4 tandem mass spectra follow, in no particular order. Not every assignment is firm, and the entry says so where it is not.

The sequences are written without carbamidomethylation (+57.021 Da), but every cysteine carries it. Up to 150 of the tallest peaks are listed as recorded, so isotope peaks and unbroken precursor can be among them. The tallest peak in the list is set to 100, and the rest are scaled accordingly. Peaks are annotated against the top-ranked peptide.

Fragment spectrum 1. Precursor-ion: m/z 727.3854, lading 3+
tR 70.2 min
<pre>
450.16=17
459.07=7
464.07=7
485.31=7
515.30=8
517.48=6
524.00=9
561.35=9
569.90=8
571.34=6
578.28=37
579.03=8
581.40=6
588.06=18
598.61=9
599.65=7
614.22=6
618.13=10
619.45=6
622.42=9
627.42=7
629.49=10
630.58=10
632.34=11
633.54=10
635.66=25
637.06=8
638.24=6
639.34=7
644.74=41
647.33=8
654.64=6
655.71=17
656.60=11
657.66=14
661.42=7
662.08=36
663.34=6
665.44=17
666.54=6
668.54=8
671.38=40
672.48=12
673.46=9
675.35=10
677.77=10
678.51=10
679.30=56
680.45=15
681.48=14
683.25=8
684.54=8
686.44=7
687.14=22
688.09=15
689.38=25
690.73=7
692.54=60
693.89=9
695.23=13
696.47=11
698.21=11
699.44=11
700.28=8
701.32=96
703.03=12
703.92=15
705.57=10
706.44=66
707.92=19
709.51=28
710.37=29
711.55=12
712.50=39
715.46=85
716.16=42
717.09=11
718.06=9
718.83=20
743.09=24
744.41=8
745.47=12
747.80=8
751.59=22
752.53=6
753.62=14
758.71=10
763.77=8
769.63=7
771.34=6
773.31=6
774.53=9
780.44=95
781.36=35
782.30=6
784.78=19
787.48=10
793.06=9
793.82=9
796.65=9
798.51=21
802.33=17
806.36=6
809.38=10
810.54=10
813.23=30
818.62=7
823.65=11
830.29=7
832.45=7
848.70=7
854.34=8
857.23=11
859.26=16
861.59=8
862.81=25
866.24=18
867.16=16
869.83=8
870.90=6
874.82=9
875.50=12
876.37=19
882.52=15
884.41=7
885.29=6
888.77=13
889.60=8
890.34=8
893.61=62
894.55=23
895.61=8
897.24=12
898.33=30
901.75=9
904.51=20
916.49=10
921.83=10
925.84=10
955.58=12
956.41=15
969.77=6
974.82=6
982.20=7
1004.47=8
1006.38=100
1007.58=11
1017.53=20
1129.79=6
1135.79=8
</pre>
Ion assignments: 450.16 [y3 +CDR], 578.28 [y4 +Q], 679.30 [y5 +T], 780.44 [y6 +T], 893.61 [y7 +L], 1006.38 [y8 +L], 689.38 [y11++ +LEE], 916.49 [b8], 588.06 [b10++ +EE], 644.74 [b11++ +L], 701.32 [b12++ +L], 751.59 [b13++ +T], 866.24 [b15++ +TQ], 680.45 [y5 M+1], 781.36 [y6 M+1], 894.55 [y7 M+1], 1007.58 [y8 M+1]
Possible identities: {"GTIKKQFLEELLTTQCDR": "99%"}
Share of listed intensity explained: 28%

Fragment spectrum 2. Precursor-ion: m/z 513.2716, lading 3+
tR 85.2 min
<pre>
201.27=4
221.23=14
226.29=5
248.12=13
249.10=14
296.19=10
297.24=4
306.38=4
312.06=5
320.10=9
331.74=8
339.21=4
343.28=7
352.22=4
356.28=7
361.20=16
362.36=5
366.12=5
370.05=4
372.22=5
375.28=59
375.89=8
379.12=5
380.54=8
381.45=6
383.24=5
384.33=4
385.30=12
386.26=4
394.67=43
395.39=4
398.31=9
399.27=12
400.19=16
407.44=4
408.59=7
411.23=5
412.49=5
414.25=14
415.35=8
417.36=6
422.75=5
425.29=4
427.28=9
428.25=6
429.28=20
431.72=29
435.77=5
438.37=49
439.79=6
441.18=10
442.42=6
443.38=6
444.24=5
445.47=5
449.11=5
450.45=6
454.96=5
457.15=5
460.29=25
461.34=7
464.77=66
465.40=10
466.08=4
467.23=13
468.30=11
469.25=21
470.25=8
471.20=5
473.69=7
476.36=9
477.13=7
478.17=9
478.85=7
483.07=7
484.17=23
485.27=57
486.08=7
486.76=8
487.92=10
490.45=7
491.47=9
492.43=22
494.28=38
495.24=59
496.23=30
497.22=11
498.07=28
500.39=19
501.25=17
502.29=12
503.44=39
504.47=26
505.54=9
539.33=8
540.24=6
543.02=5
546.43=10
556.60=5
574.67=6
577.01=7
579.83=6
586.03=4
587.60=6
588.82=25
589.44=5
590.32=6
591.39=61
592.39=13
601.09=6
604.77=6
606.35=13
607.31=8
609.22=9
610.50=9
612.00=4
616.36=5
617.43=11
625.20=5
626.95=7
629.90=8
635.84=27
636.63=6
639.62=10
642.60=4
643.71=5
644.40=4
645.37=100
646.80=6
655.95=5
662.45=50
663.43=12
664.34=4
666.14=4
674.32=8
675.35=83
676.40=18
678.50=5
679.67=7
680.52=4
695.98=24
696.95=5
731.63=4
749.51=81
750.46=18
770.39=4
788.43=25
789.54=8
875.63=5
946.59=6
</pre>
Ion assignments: 248.12 [y2 +TK], 361.20 [y3 +L], 460.29 [y4 +V], 591.39 [y5 +M], 662.45 [y6 +A], 331.74 [y6++], 749.51 [y7 +S], 375.28 [y7++], 431.72 [y8++ +I], 249.10 [b2 +TF], 675.35 [b6], 788.43 [b7 +I], 394.67 [b7++], 438.37 [b8++ +S], 946.59 [b9 +A], 539.33 [b10++ +M], 588.82 [b11++ +V], 695.98 [b13++ +LT], 399.27 [b4-H2O], 464.77 [b9-H2O++], 362.36 [y3 M+1], 461.34 [y4 M+1], 592.39 [y5 M+1], 663.43 [y6 M+1], 676.40 [b6 M+1], 750.46 [y7 M+1], 789.54 [b7 M+1]
Possible identities: {"TFAPEEISAMVLTK picked at isotope +1": "90%"}
Share of listed intensity explained: 38%

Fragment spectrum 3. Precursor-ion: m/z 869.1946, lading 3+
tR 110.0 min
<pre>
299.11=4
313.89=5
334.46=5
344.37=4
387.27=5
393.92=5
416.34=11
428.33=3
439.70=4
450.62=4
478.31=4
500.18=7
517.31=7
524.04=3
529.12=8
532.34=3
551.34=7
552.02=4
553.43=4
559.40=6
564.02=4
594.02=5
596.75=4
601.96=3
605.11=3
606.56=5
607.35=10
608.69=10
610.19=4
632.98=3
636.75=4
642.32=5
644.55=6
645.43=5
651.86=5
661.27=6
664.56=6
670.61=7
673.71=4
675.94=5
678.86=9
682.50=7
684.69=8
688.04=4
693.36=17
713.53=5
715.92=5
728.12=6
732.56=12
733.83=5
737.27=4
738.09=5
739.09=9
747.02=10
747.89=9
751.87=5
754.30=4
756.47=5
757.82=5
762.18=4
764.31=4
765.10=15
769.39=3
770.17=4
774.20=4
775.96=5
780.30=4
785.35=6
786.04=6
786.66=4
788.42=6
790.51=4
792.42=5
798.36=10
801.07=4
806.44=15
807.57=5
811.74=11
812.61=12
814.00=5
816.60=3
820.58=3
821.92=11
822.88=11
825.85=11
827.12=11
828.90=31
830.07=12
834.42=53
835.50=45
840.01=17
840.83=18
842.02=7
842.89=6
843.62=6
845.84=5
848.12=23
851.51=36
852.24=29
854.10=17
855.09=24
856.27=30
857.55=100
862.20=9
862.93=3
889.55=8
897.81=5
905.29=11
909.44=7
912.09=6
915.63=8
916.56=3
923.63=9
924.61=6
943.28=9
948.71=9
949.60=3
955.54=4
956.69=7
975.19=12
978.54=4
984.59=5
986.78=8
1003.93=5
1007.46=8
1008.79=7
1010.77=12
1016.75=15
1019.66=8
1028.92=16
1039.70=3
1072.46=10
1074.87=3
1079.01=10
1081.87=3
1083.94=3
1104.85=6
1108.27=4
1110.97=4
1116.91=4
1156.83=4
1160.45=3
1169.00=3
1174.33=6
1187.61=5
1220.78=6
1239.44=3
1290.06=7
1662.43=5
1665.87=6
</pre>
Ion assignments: nothing assigned
Possible identities: unassigned

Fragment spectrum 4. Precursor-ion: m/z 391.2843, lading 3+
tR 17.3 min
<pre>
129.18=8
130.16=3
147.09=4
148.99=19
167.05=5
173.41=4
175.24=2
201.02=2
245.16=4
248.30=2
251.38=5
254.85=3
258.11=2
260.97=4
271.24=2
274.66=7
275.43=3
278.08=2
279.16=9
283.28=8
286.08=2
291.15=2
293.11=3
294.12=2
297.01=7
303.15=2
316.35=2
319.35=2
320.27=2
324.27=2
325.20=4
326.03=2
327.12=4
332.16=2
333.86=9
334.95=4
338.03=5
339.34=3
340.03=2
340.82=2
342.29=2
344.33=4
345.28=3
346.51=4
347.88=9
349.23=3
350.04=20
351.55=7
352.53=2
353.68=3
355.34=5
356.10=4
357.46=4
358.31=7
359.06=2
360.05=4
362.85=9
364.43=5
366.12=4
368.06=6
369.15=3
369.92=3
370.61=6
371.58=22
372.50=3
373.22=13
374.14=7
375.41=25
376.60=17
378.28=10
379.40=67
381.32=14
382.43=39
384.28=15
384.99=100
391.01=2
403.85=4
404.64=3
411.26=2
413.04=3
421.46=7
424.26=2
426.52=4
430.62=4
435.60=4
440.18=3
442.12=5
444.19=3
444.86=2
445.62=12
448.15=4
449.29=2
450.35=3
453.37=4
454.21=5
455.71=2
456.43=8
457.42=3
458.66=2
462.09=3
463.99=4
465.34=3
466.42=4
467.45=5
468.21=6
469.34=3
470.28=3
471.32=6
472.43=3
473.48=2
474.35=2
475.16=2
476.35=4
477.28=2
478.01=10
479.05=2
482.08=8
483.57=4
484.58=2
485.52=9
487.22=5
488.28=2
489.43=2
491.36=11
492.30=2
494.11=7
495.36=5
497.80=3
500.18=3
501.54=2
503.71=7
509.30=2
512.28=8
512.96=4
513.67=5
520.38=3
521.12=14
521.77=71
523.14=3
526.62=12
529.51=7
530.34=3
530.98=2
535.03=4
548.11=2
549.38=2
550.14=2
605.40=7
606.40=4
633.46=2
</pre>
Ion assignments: nothing assigned
Possible identities: none found

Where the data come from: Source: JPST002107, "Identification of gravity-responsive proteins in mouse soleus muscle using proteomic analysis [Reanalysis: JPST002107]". This sample is of Mus musculus origin. Proteomic study of mouse soleus muscle under altered gravity (spaceflight, hypergravity and hindlimb unloading) to find gravity-responsive proteins linked to muscle and bone loss. Muscles from male C57BL/6J mice were analysed against matched controls, and soluble and insoluble protein fractions appear to have been measured separately. Peptides were generated by digestion with trypsin. The instrument in this experiment was LTQ Orbitrap Elite; ions were fragmented by CID. Expect fragment mass errors of up to 0.5 m/z.